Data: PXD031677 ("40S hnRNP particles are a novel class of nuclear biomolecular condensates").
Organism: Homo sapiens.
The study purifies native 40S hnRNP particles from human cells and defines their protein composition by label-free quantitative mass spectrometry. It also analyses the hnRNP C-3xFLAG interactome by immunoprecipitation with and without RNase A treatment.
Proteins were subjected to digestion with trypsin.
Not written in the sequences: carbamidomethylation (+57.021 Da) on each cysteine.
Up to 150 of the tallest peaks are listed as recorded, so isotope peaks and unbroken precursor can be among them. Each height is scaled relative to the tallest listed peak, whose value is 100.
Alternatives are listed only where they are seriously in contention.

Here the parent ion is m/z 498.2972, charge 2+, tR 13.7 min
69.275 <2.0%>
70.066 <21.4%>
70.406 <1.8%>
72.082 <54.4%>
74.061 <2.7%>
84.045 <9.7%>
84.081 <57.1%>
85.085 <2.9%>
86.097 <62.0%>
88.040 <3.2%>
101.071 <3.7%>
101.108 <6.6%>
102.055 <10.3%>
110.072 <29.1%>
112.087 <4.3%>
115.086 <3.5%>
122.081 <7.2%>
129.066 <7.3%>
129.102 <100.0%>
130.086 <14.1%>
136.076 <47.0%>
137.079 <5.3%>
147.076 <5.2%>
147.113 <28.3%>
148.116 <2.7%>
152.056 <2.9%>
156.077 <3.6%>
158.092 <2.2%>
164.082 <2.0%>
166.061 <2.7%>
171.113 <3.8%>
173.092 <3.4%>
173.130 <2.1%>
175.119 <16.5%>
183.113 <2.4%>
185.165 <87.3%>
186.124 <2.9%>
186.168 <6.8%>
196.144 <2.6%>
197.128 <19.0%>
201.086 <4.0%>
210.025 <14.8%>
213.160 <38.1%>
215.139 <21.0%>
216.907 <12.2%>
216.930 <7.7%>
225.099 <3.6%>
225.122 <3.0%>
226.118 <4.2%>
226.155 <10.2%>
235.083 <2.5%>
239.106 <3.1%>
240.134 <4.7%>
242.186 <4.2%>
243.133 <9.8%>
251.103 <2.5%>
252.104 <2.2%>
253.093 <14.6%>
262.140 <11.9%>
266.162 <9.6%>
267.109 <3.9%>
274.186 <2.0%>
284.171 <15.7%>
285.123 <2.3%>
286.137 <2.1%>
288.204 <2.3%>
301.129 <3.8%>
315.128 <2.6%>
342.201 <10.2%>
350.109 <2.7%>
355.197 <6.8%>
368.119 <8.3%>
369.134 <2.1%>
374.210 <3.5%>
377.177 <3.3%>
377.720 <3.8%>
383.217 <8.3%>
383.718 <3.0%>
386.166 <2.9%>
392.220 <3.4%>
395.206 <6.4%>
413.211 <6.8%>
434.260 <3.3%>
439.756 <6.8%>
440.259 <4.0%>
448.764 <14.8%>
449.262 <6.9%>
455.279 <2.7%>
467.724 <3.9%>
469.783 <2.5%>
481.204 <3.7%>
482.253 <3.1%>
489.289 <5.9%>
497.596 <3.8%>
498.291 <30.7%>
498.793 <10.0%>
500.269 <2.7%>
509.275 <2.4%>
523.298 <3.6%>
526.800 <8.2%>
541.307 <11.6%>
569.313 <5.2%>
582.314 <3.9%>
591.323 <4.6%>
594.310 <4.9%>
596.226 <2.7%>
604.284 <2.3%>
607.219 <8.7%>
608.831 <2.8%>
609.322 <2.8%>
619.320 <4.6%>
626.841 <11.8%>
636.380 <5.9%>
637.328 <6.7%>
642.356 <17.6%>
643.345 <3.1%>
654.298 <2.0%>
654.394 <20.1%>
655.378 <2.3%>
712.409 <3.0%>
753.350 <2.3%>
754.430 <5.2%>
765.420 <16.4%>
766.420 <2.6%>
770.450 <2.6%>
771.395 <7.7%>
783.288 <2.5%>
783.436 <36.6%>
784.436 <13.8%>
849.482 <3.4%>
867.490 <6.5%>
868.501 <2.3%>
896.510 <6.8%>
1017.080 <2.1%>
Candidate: VLELKEHK, firm, 99%
PTMs: none | Matched intensity: 60% | Cleavages seen: 7 of 7 | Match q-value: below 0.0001 | From protein: Heterogeneous nuclear ribonucleoprotein D-like (HNRNPDL, O14979) | Location: 205-212 | Precursor neutral mass: 994.580 Da | Order not shown by the fragments: none
Marked peaks: 72.082 (immonium V), 84.045 (immonium E-H2O), 84.081 (immonium K-NH3), 85.085 (immonium K-NH3 M+1), 86.097 (immonium L/I), 101.108 (immonium K), 102.055 (immonium E), 110.072 (immonium H), 129.102 (y1-H2O), 130.086 (y1-NH3), 147.113 (y1), 148.116 (y1 M+1), 185.165 (a2), 186.168 (a2 M+1), 213.160 (b2), 215.139 (int. LE-CO), 225.122 (int. LE-H2O), 242.186 (int. LK), 243.133 (int. LE), 266.162 (y2-H2O), 267.109 (int. EH), 284.171 (y2), 342.201 (b3), 383.217 (y6-H2O 2+), 383.718 (y6-H2O 2+ M+1), 392.220 (y6 2+), 395.206 (y3-H2O), 413.211 (y3), 439.756 (y7-H2O 2+), 440.259 (y7-H2O 2+ M+1), 448.764 (y7 2+), 449.262 (y7 2+ M+1), 455.279 (b4), 489.289 (prec-H2O 2+), 500.269 (int. ELKE), 523.298 (y4-H2O), 541.307 (y4), 636.380 (y5-H2O), 654.394 (y5), 765.420 (y6-H2O), 766.420 (y6-H2O M+1), 783.436 (y6), 784.436 (y6 M+1), 849.482 (b7), 896.510 (y7)